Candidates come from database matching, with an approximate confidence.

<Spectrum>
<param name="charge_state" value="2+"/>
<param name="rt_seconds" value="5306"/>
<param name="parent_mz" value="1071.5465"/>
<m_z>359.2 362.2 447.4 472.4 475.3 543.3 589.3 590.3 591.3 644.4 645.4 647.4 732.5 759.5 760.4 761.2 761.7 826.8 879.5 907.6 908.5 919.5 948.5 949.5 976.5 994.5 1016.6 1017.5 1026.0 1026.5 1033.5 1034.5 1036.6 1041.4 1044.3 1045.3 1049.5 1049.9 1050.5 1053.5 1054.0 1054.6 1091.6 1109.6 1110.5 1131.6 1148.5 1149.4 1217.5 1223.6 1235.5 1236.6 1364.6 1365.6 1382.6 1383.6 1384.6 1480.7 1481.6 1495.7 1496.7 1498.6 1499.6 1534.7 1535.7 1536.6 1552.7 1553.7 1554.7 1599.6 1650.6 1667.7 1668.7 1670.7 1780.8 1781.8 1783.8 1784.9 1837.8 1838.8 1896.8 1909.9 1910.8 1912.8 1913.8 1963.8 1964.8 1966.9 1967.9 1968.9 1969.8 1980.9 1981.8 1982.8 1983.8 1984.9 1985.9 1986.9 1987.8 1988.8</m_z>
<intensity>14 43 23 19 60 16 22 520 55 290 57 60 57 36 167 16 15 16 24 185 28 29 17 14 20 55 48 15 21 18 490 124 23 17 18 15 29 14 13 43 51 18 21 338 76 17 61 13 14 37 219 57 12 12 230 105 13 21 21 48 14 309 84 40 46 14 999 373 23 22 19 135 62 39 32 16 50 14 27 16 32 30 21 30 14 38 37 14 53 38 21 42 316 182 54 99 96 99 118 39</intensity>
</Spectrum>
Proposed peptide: [TMTpro]-GIDGLFSDNC[Carbamidomethyl]DTALLAR
Match probability: 99%
Mods: a TMTpro tag on the N-terminus and carbamidomethylation on C10 | Monoisotopic mass: 2141.0748 Da | Explained intensity: 75% | Cleavages seen: 16 of 16 | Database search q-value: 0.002 | Protein match: glycerophosphodiester phosphodiesterase (KY5_1352c, A0A291Q3N0) | Position in protein: 371-387 | Cleavage: one end was not made by the enzyme | Order not shown by the fragments: none
Peak identities: y(3) (359.2) | b(1) (362.2) | a(2) (447.4) | b(2) (475.3) | y(5) (543.3) | b(3) (590.3) | b(3) iso1 (591.3) | y(6) (644.4) | y(6) iso1 (645.4) | b(4) (647.4) | a(5) (732.5) | y(7) (759.5) | b(5) (760.4) | b(5) iso1 (761.2) | a(6) (879.5) | b(6) (907.6) | b(6) iso1 (908.5) | y(8) (919.5) | b(7)-H2O (976.5) | b(7) (994.5) | y(9) (1033.5) | y(9) iso1 (1034.5) | b(8)-H2O (1091.6) | b(8) (1109.6) | b(8) iso1 (1110.5) | y(10) (1148.5) | y(10) iso1 (1149.4) | b(9) (1223.6) | y(11) (1235.5) | y(11) iso1 (1236.6) | y(12)-H2O (1364.6) | y(12) (1382.6) | b(11)-H2O (1480.7) | y(13) (1495.7) | y(13) iso1 (1496.7) | b(11) (1498.6) | b(11) iso1 (1499.6) | y(14)-H2O (1534.7) | y(14)-NH3 (1535.7) | y(14)-NH3 iso1 (1536.6) | y(14) (1552.7) | y(14) iso1 (1553.7) | b(12) (1599.6) | y(15) (1667.7) | y(15) iso1 (1668.7) | b(13) (1670.7) | y(16) (1780.8) | y(16) iso1 (1781.8) | b(14) (1783.8) | b(14) iso1 (1784.9) | b(15) (1896.8) | b(16) (1967.9) | b(16) iso1 (1968.9)

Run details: The specimen is from Streptomyces formicae. The sample: material: whole-cell biomass; medium: SFM agar; time: 5 days growth. The protease here was trypsin. Fragmentation by CID; spectra measured on Orbitrap Eclipse. MS2 resolution: low (0.5 m/z tolerance).